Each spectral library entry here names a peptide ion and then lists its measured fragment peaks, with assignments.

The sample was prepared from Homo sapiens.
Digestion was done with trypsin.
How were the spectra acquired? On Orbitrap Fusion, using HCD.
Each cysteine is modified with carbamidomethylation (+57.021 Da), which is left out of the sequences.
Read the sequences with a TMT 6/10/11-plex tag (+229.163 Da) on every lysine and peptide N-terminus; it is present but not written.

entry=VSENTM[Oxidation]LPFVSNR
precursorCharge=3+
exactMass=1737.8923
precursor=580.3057
Peak m/z	Abundance	label
110.071	6
120.081	5	immonium F
173.460	8
175.119	11	y1
217.134	9	int. PF-CO
230.170	16	tag ion
245.128	7	int. PF
248.181	13
329.238	4	b1
360.195	11	y6^2
365.239	3
371.700	20
376.193	7	y3
376.276	14
380.704	4
399.222	4
445.219	4
474.609	4
474.944	4
475.262	14	y4
486.319	3
536.307	10
545.313	13	b3
559.307	5
575.634	3
622.331	20	y5
652.315	3
659.357	21	b4
702.360	6	y6-NH3
716.374	8
719.384	100	y6
742.394	26	b5-H2O
760.405	23	b5
791.463	5
791.962	8
815.448	4	y7-NH3
832.467	13	y7
843.441	8	b6-CH4SO
907.440	22	b6
1020.523	5	b7
//
Confidence: confident, 99%

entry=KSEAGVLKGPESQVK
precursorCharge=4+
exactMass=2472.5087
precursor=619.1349
Peak m/z	Abundance	label
110.071	6
173.462	11
230.170	26	tag ion
248.181	15
294.218	7	b1^2
376.275	25	y1
402.255	19	b3^2
437.774	7	b4^2
466.284	7	b5^2
475.343	11	y2
500.997	11	b8^3
515.818	10	b6^2
520.003	9	b9^3
520.336	10	b9^3 M+1
572.362	9	b7^2
595.368	19	b11^3
601.365	7
608.375	6
611.631	6
614.632	24	precursor-H2O^4
614.882	27	precursor-NH3^4
624.379	9	b12^3
665.912	8	y8^2
667.067	18	b13^3
690.434	17	y4
700.091	11	b14^3
706.091	6
722.454	15	y9^2
748.790	12
767.133	8
772.471	35
772.803	100
783.138	6
800.497	12	y11^2
836.016	15	y12^2
916.531	11	y6
944.062	7	y14^2
973.554	22	y7
1082.142	9
1083.144	10
//
Confidence: confident, 99%

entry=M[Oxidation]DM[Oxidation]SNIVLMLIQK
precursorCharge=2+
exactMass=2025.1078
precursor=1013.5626
Peak m/z	Abundance	label
173.459	4
230.170	11	tag ion
374.224	3
376.276	9	y1
400.239	3
428.234	7	b2-CH4SO
464.237	3	a2
492.233	3	b2
504.335	12	y2
617.419	8	y3
712.348	3
730.503	8	y4
776.346	3	b5-CH4SO
825.431	4
861.543	8	y5
889.431	5	b6-CH4SO
924.501	5
941.055	6
949.064	9
949.564	100
972.556	3
973.054	5
974.629	8	y6
981.062	7
981.563	86	precursor-CH4SO^2
988.497	6	b7-CH4SO
1037.584	4
1073.697	8	y7
1101.583	5	b8-CH4SO
1168.620	3
1232.622	3	b9-CH4SO
1281.709	4
1300.825	4	y9
1345.705	3	b10-CH4SO
1387.857	3	y10
1394.795	3
1395.816	3
1470.897	3	y11-CH4SO
1740.994	3
1806.000	3
//
Confidence: confident, 99%

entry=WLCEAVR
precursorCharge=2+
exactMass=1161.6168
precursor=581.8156
Peak m/z	Abundance	label
110.071	8
158.092	16	y1-NH3
173.455	9
175.119	91	y1
188.160	7
230.170	98	tag ion
248.181	13
257.161	13	y2-NH3
315.259	7
343.254	11
345.224	30	y3
376.276	23
377.238	7
388.254	12	a1
416.249	28	b1
529.332	29	b2
536.311	10
546.380	8
550.031	7
598.356	8
634.298	18	y5
687.407	8
689.363	22	b3
720.386	8
747.383	43	y6
785.451	11
790.414	12	a4
818.408	67	b4
819.499	10
852.939	26
861.449	10	a5
889.445	70	b5
933.461	32
988.512	24	b6
990.482	9
1003.630	11
1004.501	31
1004.620	15
1005.498	88
1008.507	100
//
Confidence: confident, 99%